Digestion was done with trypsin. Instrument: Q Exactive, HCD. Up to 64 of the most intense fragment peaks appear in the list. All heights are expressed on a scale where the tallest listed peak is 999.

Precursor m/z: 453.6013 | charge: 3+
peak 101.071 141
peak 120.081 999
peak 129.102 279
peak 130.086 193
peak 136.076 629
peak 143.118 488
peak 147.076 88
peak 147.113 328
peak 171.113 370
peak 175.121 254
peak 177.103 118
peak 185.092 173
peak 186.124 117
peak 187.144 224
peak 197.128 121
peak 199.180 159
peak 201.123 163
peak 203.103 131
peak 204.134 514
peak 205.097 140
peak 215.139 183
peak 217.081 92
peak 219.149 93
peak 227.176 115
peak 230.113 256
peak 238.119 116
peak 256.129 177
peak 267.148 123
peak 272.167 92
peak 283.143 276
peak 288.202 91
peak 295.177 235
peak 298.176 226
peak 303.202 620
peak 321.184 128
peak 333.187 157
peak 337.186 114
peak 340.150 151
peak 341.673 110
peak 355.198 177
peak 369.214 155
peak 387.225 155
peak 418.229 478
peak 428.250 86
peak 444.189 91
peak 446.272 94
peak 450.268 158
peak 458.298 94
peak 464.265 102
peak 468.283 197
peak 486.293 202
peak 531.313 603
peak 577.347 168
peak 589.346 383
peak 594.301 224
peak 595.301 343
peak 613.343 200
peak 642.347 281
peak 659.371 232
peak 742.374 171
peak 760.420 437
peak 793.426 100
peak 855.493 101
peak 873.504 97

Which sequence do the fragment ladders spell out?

Precursor: m/z 453.6013; charge: 3+; neutral mass: 1357.782 Da.

From the C-terminus, the y series, with water plus one proton (19.018) as its origin:
y1 147.113: +128.095 = K
y2 204.134: +57.021 = G
y3 303.202: +99.068 = V
y4 418.229: +115.027 = D
y5 531.313: +113.084 = L/I
y6 659.371: +128.058 = Q
y7 760.420: +101.049 = T
y8 873.504: +113.084 = L/I
From: last y ion; to: whole peptide (MH+); difference: 485.29 = a stretch of undetermined residues

From the N-terminus, the b series, with one proton (1.007) as its origin:
b2 171.113: +170.106 = a gap that fits A + V, or G + L/I (order open)
b 486.293: +315.180 = a stretch of undetermined residues

Together the steps give {170.106}{315.180}LTQLDVGK, with each open stretch written as its mass. L = Leu or Ile.

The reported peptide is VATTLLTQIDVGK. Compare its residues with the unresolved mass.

170.106 Da is VA, whose residues add up to 170.106.
315.180 Da is TTL, whose residues add up to 315.179.
Peptide mass: 1357.782 Da (calculated).

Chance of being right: 0.99
Peak labels: 147.113 y1, 204.134 y2, 303.202 y3, 418.229 y4, 531.313 y5, 659.371 y6, 760.420 y7, 873.504 y8, 171.113 b2, 486.293 b5, 129.102 y1-H2O, 130.086 y1-NH3, 186.124 y2-H2O, 642.347 y6-NH3, 321.184 y6-H2O++, 855.493 y8-H2O, 428.250 y8-H2O++, 355.198 b4-H2O, 468.283 b5-H2O, 143.118 a2, 458.298 a5, 387.225 internal-ATTL, 101.071 immonium Q